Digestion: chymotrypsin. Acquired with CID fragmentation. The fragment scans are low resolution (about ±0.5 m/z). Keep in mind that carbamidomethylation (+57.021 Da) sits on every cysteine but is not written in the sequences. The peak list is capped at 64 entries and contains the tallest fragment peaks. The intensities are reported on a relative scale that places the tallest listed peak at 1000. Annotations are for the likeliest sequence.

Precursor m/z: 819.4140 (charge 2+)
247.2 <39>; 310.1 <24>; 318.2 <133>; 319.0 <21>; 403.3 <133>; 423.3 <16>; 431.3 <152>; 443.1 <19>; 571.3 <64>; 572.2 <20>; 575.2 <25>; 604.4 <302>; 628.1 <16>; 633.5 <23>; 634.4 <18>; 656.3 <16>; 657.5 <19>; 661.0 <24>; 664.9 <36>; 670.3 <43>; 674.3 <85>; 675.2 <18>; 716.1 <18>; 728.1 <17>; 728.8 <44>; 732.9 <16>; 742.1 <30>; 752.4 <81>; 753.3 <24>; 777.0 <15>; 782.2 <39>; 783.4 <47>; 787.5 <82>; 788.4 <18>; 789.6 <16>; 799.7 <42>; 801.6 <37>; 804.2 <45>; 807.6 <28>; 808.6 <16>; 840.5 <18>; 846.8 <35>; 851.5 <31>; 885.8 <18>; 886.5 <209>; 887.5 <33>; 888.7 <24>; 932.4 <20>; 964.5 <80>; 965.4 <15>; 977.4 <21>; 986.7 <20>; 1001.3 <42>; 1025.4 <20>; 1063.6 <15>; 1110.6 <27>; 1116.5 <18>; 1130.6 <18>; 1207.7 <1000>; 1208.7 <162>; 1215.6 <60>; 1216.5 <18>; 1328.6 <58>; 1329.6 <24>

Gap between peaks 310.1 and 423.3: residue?
The difference is 113.2, which corresponds to leucine or isoleucine (L/I), residue mass 113.1.

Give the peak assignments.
{"310.1": "y2", "423.3": "y3", "752.4": "y6", "851.5": "y7", "964.5": "y8", "575.2": "b5", "674.3": "b6", "787.5": "b7", "886.5": "b8", "1116.5": "b10", "1215.6": "b11", "656.3": "b6-H2O", "675.2": "b6 M+1", "753.3": "y6 M+1", "788.4": "b7 M+1", "887.5": "b8 M+1", "965.4": "y8 M+1", "1216.5": "b11 M+1"}

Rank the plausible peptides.
EYPGQVLVDDVLQY
Estimated probability: 90%

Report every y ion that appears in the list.
y2, y3, y6, y7 and y8.

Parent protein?
IgGFc-binding protein (FCGBP, Q9Y6R7), residues 937 to 950.

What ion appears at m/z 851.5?
For m/z 851.5, the assignment is y7: the last 7 residues (VDDVLQY), charge 1+.

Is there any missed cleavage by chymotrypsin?
Missed after L7 and L12; count 2.